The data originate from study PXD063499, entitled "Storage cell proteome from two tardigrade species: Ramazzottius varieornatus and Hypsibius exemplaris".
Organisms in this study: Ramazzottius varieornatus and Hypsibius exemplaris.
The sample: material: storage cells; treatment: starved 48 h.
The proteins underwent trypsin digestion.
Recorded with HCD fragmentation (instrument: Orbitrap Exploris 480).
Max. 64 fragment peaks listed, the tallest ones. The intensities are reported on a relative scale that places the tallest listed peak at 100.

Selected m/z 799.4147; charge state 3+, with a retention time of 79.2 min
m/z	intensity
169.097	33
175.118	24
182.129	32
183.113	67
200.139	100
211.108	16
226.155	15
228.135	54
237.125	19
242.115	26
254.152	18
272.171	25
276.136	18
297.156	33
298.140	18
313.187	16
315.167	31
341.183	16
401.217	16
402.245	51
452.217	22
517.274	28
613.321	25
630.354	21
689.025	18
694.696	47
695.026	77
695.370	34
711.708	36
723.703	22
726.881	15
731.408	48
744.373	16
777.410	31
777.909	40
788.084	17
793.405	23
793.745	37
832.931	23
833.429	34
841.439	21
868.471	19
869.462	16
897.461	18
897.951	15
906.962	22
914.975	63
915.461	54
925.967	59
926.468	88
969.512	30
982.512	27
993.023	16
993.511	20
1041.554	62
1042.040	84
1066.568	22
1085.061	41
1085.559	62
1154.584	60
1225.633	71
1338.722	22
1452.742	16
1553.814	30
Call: QVSPGVFQTNIAGQTHTIDLNR
Assignment confidence: near certain, 99%
Error: -0.9 ppm; Matched intensity: 68%; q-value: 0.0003; Source protein: Peptidase S1 domain-containing protein (RvY_05670-1, A0A1D1UVT7); Protein positions: 466-487; Species: Ramazzottius varieornatus; Residues whose order the peaks leave open: Q1-V2, G5-V6, G13-Q14, L20-N21
Peak annotations:
200.139	a_2
926.468	b_9-H2O
695.026	y_19^3 isotope
1225.633	y_11
914.975	y_16^2
1085.559	y_20^2 isotope
1041.554	y_19^2
1154.584	y_10
228.135	b_2
402.245	y_3
731.408	y_6
694.696	y_19^3
1085.061	y_20^2
777.909	y_14^2 isotope
793.745	precursor-NH3^3
833.429	b_16^2
297.156	b_3-H2O
315.167	b_3
777.410	y_14^2
969.512	y_8
1553.814	y_14
517.274	y_4
242.115	int SPG
613.321	y_11^2
175.118	y_1
832.931	y_15-NH3^2
793.405	precursor-H2O^3
1338.722	y_12
452.217	b_5-NH3
841.439	y_15^2
630.354	y_5
868.471	y_7
254.152	int PGV
298.140	b_3-NH3
276.136	int FQ
341.183	int VSPG
1452.742	y_13
211.108	b_2-NH3
993.023	y_18^2
726.881	y_13^2